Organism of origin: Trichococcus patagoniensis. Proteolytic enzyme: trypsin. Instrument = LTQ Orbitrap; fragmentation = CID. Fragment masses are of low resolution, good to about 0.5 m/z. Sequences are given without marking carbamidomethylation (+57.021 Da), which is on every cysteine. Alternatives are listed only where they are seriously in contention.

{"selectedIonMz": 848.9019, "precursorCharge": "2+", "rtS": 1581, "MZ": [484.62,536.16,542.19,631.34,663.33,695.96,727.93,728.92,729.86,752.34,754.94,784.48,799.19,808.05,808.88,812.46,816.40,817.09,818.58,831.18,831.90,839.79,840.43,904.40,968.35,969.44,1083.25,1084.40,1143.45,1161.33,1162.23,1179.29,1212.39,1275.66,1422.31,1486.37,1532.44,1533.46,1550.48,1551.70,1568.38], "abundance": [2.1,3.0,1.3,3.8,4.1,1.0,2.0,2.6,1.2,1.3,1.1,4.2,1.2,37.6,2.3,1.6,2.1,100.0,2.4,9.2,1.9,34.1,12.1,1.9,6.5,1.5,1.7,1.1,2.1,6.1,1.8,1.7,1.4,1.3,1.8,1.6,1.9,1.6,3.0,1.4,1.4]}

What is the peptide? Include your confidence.
#1 EIELEDRFENM[Oxidation]GAK	99%

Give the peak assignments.
  536.16 y5
  968.35 y8 +RFE
  484.62 y8++
  663.33 y11++ +LED
  784.48 y13++ +IE
  728.92 b6
  1161.33 b9 +RFE
  1143.45 b9-H2O
  839.79 parent-H2O++
  729.86 b6 13C
  969.44 y8 13C
  1162.23 b9 13C

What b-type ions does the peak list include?
b6 and b9.

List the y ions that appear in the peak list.
y5, y8, y11 and y13.

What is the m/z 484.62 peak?
The identity of the m/z 484.62 peak is y8++: the last 8 residues (RFENMGAK), charge 2+.

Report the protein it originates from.
Chaperonin GroEL (groEL, A0A2T5I8C0), residues 58 to 71.